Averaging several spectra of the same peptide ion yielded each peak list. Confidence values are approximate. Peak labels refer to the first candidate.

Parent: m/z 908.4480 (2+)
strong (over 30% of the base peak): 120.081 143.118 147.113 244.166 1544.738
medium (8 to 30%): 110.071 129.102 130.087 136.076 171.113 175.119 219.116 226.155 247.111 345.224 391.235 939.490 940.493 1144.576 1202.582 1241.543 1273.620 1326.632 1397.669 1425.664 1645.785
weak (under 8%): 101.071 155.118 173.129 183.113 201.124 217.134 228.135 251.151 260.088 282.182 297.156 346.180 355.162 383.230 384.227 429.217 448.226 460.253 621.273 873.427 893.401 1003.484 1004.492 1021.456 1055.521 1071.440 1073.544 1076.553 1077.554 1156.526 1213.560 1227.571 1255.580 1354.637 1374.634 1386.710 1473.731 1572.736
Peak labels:
mz,ion
244.17,y2
1544.74,a15
143.12,a2
120.08,Imm-F
147.11,y1
129.10,y1-H2O
1397.67,a14
171.11,b2
226.16,y2-H2O
1241.54,b12
136.08,Imm-Y
219.12,internal-AF
391.24,y3
1326.63,a13
1273.62,y11
1425.66,b14
130.09,y1-NH3
1645.79,y15
1572.74,b15
228.14,b3
1473.73,y13
201.12,internal-SL
1021.46,b10
183.11,internal-SL-H2O
173.13,internal-SL-CO
260.09,internal-GDS
101.07,Imm-Q
893.40,b9
1354.64,b13
1386.71,y12
1213.56,a12
Top candidate: AVGDSLEAQQYGIAFPK and a sodium ion in place of a proton (+21.982 Da), position not fixed by the fragments
Confidence: 99%
Organism: Escherichia coli

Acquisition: In terms of species, the sample is from Escherichia coli. Spectra were acquired by HCD fragmentation.